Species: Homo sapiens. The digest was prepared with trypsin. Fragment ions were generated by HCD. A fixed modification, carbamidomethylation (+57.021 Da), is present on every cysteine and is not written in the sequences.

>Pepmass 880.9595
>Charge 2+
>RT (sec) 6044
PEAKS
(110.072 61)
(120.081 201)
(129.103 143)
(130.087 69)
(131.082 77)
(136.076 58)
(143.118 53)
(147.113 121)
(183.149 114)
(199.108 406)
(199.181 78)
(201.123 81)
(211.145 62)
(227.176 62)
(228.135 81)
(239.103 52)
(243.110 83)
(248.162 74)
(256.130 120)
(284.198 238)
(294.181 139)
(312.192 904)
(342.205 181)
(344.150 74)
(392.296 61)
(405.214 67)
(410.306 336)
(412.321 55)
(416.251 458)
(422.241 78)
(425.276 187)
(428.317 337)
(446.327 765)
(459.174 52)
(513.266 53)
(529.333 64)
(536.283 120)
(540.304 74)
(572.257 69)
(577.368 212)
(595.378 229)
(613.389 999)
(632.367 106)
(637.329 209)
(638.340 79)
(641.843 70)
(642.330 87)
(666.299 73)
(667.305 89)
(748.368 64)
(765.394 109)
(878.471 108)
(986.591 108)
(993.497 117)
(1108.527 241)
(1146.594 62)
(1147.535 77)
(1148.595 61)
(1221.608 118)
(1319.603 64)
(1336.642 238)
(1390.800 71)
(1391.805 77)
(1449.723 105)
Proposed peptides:
1. (ac)-GVLLDIDDLQTNQFK (confidence 99%)
Molecular formula: C78H125N19O27
Precursor mass error: +3.0 ppm
Protein's organism: Homo sapiens
Residues whose order the peaks leave open: G1-V2
Marked peaks: 147.113 = y1, 294.181 = y2, 422.241 = y3, 536.283 = y4, 637.329 = y5, 765.394 = y6, 878.471 = y7, 993.497 = y8, 1108.527 = y9, 1221.608 = y10, 1336.642 = y11, 1449.723 = y12, 199.108 = b2, 312.192 = b3, 425.276 = b4, 540.304 = b5, 129.103 = y1-H2O, 130.087 = y1-NH3, 405.214 = y3-NH3, 748.368 = y6-NH3, 1319.603 = y11-NH3, 284.198 = a3, 342.205 = internal LLD, 459.174 = internal DIDD, 120.081 = F immonium